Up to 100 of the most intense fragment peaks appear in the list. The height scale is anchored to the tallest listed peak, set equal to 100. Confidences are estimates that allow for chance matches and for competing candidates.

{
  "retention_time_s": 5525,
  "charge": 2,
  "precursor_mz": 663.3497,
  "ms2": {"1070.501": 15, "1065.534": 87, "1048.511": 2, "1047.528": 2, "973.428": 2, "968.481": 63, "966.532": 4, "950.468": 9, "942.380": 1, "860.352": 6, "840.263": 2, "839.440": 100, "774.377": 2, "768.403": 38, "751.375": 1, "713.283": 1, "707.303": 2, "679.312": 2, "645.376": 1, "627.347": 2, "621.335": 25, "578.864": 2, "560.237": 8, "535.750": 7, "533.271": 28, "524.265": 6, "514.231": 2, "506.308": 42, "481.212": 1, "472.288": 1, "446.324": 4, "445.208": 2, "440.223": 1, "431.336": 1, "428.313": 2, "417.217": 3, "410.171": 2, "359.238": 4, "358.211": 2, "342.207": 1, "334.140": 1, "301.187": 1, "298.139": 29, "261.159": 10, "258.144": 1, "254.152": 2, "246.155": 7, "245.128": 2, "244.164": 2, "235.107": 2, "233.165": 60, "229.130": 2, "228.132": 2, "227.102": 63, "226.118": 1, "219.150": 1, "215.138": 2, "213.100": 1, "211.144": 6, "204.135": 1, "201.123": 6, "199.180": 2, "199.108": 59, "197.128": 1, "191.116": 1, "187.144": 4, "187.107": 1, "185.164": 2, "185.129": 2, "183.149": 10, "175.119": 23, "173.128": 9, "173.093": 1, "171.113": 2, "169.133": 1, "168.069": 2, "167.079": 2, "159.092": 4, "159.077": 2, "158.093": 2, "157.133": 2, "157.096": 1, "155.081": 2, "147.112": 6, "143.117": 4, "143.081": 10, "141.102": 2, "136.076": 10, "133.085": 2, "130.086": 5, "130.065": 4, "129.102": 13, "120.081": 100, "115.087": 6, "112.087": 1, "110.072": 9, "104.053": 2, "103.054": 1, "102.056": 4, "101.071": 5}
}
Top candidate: FLPEAFDFIAR
Est. probability: 0.99
Not ruled out: none
Mass error: +2.5 ppm
Cleavages seen: 9 of 10
Observed mass: 1324.685 Da
Fragment assignments: 175.119 -> y1, 246.155 -> y2, 359.238 -> y3, 506.308 -> y4, 621.335 -> y5, 768.403 -> y6, 839.440 -> y7, 968.481 -> y8, 1065.534 -> y9, 533.271 -> y9++, 261.159 -> b2, 358.211 -> b3, 158.093 -> y1-NH3, 229.130 -> y2-NH3, 751.375 -> y6-NH3, 950.468 -> y8-H2O, 1047.528 -> y9-H2O, 1048.511 -> y9-NH3, 524.265 -> y9-H2O++, 233.165 -> a2, 157.133 -> int IA-CO, 183.149 -> int LP-CO, 185.129 -> int IA, 199.108 -> int PE-CO, 211.144 -> int LP, 227.102 -> int PE, 298.139 -> int PEA, 334.140 -> int AFD, 410.171 -> int FDF, 445.208 -> int PEAF, 560.237 -> int PEAFD, 707.303 -> int PEAFDF, 102.056 -> immonium E, 112.087 -> immonium R-NH3, 120.081 -> immonium F

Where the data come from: Derived from Homo sapiens. Conditions of this sample: material: liver tissue; method: LC-MS/MS, Q Exactive HF. Tandem mass spectra were obtained by HCD.